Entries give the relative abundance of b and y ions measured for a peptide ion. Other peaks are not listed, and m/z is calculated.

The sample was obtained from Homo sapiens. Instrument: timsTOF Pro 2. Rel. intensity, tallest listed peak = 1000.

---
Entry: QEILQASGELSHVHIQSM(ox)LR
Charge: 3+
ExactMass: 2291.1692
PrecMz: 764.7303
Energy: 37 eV
peak_list:
  288.2030: 311  # y2
  371.1925: 406  # b3
  484.2766: 375  # b4
  612.3193: 555  # y10^2
  650.3290: 396  # y5
  696.8595: 544  # b13^2
  733.3826: 350  # y12^2
  761.8934: 488  # y13^2
  765.3890: 544  # b14^2
  805.4094: 632  # y14^2
  840.9279: 1000  # y15^2
  900.4720: 435  # y7
  904.9572: 452  # y16^2
  929.4763: 357  # b17^2
  961.4993: 208  # y17^2
  999.5404: 360  # y8
  1082.5626: 205  # y19^2

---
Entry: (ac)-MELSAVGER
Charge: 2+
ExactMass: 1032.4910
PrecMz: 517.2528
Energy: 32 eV
peak_list:
  303.1009: 778  # b2
  361.1830: 146  # y3
  460.2514: 643  # y4
  531.2885: 515  # y5
  618.3206: 1000  # y6
  731.4046: 251  # y7

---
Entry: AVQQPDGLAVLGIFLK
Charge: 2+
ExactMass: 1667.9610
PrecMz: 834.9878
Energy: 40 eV
peak_list:
  299.1714: 447  # b3
  427.2299: 1000  # b4
  524.2827: 933  # b5
  577.3708: 966  # y5
  690.4549: 531  # y6
  789.5233: 715  # y7
  809.4152: 218  # b8
  860.5604: 380  # y8
  880.4523: 586  # b9
  973.6445: 497  # y9
  979.5208: 553  # b10
  1030.6659: 872  # y10
  1242.7456: 709  # y12

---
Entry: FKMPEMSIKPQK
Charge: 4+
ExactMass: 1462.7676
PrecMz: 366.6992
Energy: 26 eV
peak_list:
  276.1707: 869  # b2
  350.7213: 1000  # y6^2
  372.2242: 880  # y3
  407.2112: 668  # b3
  500.3191: 548  # y4
  504.2639: 577  # b4
  613.4032: 766  # y5
  700.4352: 668  # y6
  831.4757: 560  # y7
  960.5182: 354  # y8

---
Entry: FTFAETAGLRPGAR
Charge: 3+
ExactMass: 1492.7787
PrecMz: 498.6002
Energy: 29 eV
peak_list:
  363.7221: 509  # y7^2
  396.1918: 97  # b3
  400.2303: 397  # y4
  449.7645: 382  # y9^2
  467.2289: 249  # b4
  514.2858: 606  # y10^2
  549.8044: 579  # y11^2
  623.3386: 1000  # y12^2
  669.4155: 530  # y6
  673.8624: 897  # y13^2
  726.4370: 330  # y7
  797.4741: 446  # y8
  898.5217: 282  # y9

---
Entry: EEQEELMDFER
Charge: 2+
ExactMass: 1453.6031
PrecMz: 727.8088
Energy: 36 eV
peak_list:
  259.0925: 374  # b2
  387.1510: 372  # b3
  451.2299: 180  # y3
  516.1936: 196  # b4
  566.2569: 556  # y4
  697.2974: 1000  # y5
  758.3203: 203  # b6
  810.3815: 920  # y6
  939.4241: 444  # y7
  1068.4667: 135  # y8
  1196.5253: 236  # y9

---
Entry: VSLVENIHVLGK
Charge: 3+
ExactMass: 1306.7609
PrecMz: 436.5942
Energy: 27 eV
peak_list:
  317.2183: 560  # y3
  399.2602: 674  # b4
  416.2867: 760  # y4
  504.7955: 897  # y9^2
  553.3456: 812  # y5
  604.8535: 714  # y11^2
  666.4297: 817  # y6
  780.4727: 817  # y7
  909.5153: 703  # y8
  1008.5837: 1000  # y9

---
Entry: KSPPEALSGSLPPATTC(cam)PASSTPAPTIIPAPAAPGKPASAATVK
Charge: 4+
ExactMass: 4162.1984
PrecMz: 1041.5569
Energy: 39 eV
peak_list:
  717.3854: 461  # b15^2
  717.4092: 748  # y16^2
  767.9092: 500  # b16^2
  847.9246: 1000  # b17^2
  929.5435: 602  # y10
  954.4891: 520  # b10
  1013.5884: 602  # y22^2
  1026.5942: 505  # y11
  1064.1123: 573  # y23^2
  1067.5731: 315  # b11
  1069.5254: 437  # b22^2
  1332.7158: 252  # b14
  1365.7046: 350  # b28^2
  1451.7708: 432  # y31^2

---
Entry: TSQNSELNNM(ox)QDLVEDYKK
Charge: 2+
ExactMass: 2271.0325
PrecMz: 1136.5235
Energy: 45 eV
peak_list:
  431.1885: 1000  # b4
  682.3406: 628  # y5
  760.3472: 749  # b7
  781.4091: 943  # y6
  1137.5786: 600  # y9
  1378.5540: 440  # b12

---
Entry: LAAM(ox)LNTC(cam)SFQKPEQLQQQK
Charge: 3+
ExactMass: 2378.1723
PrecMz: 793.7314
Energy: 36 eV
peak_list:
  403.2010: 553  # b4
  499.7669: 1000  # y8^2
  516.2850: 342  # b5
  644.3726: 595  # y5
  731.3756: 842  # b7
  772.4312: 442  # y6
  932.4545: 800  # y15^2
  988.9821: 647  # b17^2
  988.9966: 521  # y16^2
  998.5266: 469  # y8
  1062.5143: 279  # y17^2
  1098.0328: 684  # y18^2
  1133.5514: 621  # y19^2

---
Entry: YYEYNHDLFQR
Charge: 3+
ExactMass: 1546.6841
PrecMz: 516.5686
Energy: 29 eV
peak_list:
  327.1339: 1000  # b2
  456.1765: 418  # b3
  546.7647: 757  # y8^2
  563.3300: 53  # y4
  611.2860: 540  # y9^2
  678.3569: 434  # y5
  692.8177: 799  # y10^2
  815.4159: 249  # y6
  929.4588: 672  # y7
  1092.5221: 296  # y8

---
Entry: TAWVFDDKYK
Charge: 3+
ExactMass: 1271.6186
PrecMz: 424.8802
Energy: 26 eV
peak_list:
  359.1714: 958  # b3
  438.2711: 1000  # y3
  553.2980: 861  # y4
  668.3250: 910  # y5
  815.3934: 944  # y6
  914.4618: 431  # y7